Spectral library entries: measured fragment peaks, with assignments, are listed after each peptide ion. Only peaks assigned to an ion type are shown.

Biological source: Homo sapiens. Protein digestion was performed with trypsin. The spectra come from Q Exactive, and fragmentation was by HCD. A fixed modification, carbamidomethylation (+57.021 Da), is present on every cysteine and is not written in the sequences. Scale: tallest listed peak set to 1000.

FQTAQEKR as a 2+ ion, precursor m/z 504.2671
<pre>
101.0710   33 = immonium Q,
120.0807   754 = immonium F,
158.0918   33 = y1-NH3,
175.1186   180 = y1,
259.1072   116 = b2-NH3,
276.1337   234 = b2,
303.2131   143 = y2,
366.7034   44 = y6^2+,
421.7259   96 = y7-H2O^2+,
422.2187   121 = y7-NH3^2+,
432.2546   50 = y3,
560.3141   131 = y4,
631.3530   223 = y5,
714.3860   33 = y6-H2O,
715.3743   57 = y6-NH3,
732.3970   1000 = y6,
843.4300   109 = y7-NH3,
860.4587   65 = y7
</pre>
Assignment confidence: 99%

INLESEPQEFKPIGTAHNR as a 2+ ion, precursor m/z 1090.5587
<pre>
175.1188   69 = y1,
226.1183   74 = int PQ,
228.1339   308 = b2,
289.1614   67 = y2,
341.2179   119 = b3,
355.1606   134 = int EPQ,
357.1765   67 = int NLE,
426.2209   58 = y3,
470.2601   74 = b4,
497.2566   73 = y4,
502.2286   119 = int PQEF,
539.2817   50 = b5-H2O,
598.3046   40 = y5,
630.3232   182 = int PQEFK,
655.3255   192 = y6,
668.3234   58 = b6-H2O,
686.3339   62 = b6,
747.8920   472 = y13^2+,
812.4141   45 = y14^2+,
848.4368   52 = y8-NH3,
855.9291   125 = y15^2+,
865.4608   1000 = y8,
920.4507   48 = y16^2+,
976.9921   89 = y17^2+,
993.5566   205 = y9,
1034.0143   58 = y18^2+,
1081.5510   100 = precursor-H2O^2+,
1082.0486   203 = precursor-NH3^2+,
1140.6249   195 = y10,
1269.6682   95 = y11,
1477.7578   55 = y13-NH3,
1494.7783   582 = y13,
1623.8213   46 = y14,
1710.8528   82 = y15
</pre>
Assignment confidence: 99%

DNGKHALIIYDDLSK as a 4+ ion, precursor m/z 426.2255
<pre>
129.1021   193 = y1-H2O,
130.0861   107 = y1-NH3,
136.0754   1000 = immonium Y,
147.1125   161 = y1,
201.1231   80 = int LS,
216.1342   87 = y2-H2O,
230.0770   51 = b2,
231.0610   37 = int DD,
234.1447   369 = y2,
279.0970   39 = int YD,
312.1482   49 = b6^2+,
347.2285   161 = y3,
360.1763   43 = b7-NH3^2+,
368.6900   188 = b7^2+,
394.1242   51 = int YDD,
416.7184   44 = b8-NH3^2+,
462.2551   175 = y4,
481.7737   53 = b9^2+,
559.2710   66 = y5-H2O,
577.2817   281 = y5,
623.2889   117 = b6,
719.3477   56 = b7-NH3,
722.3323   37 = y6-H2O,
736.3718   350 = b7,
740.3439   94 = y6,
832.4329   43 = b8-NH3,
849.4552   317 = b8,
962.5395   43 = b9
</pre>
Assignment confidence: 99%